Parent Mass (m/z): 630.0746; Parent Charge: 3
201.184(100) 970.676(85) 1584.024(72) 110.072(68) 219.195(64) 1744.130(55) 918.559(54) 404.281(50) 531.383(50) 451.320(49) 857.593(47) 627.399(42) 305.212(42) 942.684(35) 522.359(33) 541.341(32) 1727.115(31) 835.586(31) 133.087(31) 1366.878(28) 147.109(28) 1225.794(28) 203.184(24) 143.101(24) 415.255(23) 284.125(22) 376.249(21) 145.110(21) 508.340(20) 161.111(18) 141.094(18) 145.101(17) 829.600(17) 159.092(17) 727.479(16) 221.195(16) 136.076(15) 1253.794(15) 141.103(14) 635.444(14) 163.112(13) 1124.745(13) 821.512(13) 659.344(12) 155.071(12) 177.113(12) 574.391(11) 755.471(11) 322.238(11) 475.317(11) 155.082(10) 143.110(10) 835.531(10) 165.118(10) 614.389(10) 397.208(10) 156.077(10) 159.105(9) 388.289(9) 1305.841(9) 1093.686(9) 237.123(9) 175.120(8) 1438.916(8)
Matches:
#1 (itraq8)-AVRLLLPGELAK(itraq8) | 99%
Modifications: an iTRAQ 8-plex tag on the N-terminus and an iTRAQ 8-plex tag on K12
Elemental formula: C73[13C]14H154N22[15N]2O21
Theoretical neutral mass: 1887.2131 Da
Bond coverage: 9 of 11
Measured neutral mass: 1887.202 Da
Order not shown by the fragments: R3-L5
What each peak is:
internal PGE 284.125
whole tag 305.212
b1 376.249
internal LPGE 397.208
y1 451.320
b2 475.317
y2 522.359
b3-NH3 614.389
b9++ 627.399
y3 635.444
b4-NH3 727.479
y5 821.512
a5 829.600
b5 857.593
y6 918.559
a6 942.684
b6 970.676
b8 1124.745
a9 1225.794
b9 1253.794
b10 1366.878

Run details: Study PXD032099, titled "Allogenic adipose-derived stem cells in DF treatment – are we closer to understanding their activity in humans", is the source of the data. Sample species: Homo sapiens. The protein sample was treated with trypsin for digestion. MS instrument: Q Exactive. Fragment peaks have been charge-reduced to 1+ wherever their charge could be determined.